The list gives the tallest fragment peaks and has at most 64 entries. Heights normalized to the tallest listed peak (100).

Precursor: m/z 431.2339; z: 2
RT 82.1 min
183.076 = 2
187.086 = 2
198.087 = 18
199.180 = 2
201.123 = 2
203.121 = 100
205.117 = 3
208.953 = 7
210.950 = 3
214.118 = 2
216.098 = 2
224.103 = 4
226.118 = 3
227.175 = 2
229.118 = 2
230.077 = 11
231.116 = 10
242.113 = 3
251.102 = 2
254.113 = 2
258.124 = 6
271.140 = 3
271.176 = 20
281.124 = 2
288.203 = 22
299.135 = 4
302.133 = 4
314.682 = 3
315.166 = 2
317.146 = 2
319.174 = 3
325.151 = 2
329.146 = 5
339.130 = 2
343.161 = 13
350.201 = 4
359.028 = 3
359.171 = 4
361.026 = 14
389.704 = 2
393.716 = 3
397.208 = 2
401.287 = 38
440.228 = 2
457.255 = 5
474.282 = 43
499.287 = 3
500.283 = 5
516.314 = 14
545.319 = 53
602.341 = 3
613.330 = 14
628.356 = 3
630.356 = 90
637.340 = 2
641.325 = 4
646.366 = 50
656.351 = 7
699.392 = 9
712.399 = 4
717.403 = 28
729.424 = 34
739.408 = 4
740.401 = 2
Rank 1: GSATAWLR
Match confidence: 99%
PTMs: none
Theoretical neutral mass: 860.4505 Da
Explained intensity: 38%
Bonds covered: 5 of 7
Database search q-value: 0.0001
Source protein: Phosphomethylpyrimidine synthase (thiC, Q8KCH9)
Precursor neutral mass: 860.453 Da
Order taken from the database: G1-S2, L7-R8
Peak assignments: 198.087 b3-H2O, 216.098 b3, 271.176 y2-NH3, 288.203 y2, 299.135 b4-H2O, 314.682 y5-H2O++, 317.146 b4, 350.201 y6-H2O++, 359.171 int TAW, 393.716 y7-H2O++, 457.255 y3-NH3, 474.282 y3, 545.319 y4, 628.356 y5-H2O, 646.366 y5, 699.392 y6-H2O, 717.403 y6
Another precursor seems to contribute: MVNDILR/2 at m/z 430.74, with 231.116 b2, 401.287 y3, 516.314 y4, 630.356 y5, 729.424 y6

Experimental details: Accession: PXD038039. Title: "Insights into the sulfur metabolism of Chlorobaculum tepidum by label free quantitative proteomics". Biological source: Chlorobaculum tepidum TLS. Sample conditions: material: whole cell lysate; time: 20 hours post incubation. The digest was prepared with trypsin. Ions fragmented via HCD.